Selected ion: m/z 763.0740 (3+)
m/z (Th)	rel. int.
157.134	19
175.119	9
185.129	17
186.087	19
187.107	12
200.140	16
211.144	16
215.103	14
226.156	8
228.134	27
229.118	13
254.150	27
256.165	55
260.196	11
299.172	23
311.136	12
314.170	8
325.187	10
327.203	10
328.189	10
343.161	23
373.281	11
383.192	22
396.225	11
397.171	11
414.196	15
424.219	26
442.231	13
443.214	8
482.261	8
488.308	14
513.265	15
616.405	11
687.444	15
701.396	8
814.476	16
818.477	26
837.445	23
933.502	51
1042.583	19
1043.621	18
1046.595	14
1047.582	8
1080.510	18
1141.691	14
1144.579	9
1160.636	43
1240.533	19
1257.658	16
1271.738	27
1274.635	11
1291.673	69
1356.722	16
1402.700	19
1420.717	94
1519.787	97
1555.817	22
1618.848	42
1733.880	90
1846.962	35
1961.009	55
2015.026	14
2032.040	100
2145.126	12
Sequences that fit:
1. AAIANLDVVEMNLDMAKDLLK [almost certain]
Modifications: none | Precursor mass error: +1.7 ppm | Matched intensity: 75% | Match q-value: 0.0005 | From protein: Caprin-1 dimerization domain-containing protein (NEMVEDRAFT_v1g245801, A7SK30) | Residues: 130-150 | Protein's organism: Nematostella vectensis | Residues whose order the peaks leave open: L20-K21
Fragment assignments: 157.134: internal AI-CO, 185.129: internal AI, 186.087: internal AN, 187.107: internal DV-CO, 200.140: internal AK, 215.103: internal DV, 228.134: internal NL, 229.118: internal LD, 256.165: b3, 260.196: y2, 299.172: internal IAN, 314.170: internal DVV, 327.203: b4, 328.189: internal LDV, 343.161: internal NLD, 373.281: y3, 414.196: internal ANLD, 424.219: b5-NH3, 442.231: internal NLDV, 443.214: internal DVVE, 488.308: y4, 616.405: y5, 687.444: y6, 818.477: y7, 933.502: y8, 1046.595: y9, 1160.636: y10, 1274.635: y11-NH3, 1291.673: y11, 1402.700: y12-H2O, 1420.717: y12, 1519.787: y13, 1618.848: y14, 1733.880: y15, 1846.962: y16, 1961.009: y17, 2015.026: y18-NH3, 2032.040: y18, 2145.126: y19

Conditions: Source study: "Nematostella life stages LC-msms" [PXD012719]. The sample comes from Nematostella vectensis. The protein sample was treated with trypsin for digestion. Instrument: Q Exactive. Fragment m/z values are singly charged equivalents where a charge could be assigned, and as recorded otherwise.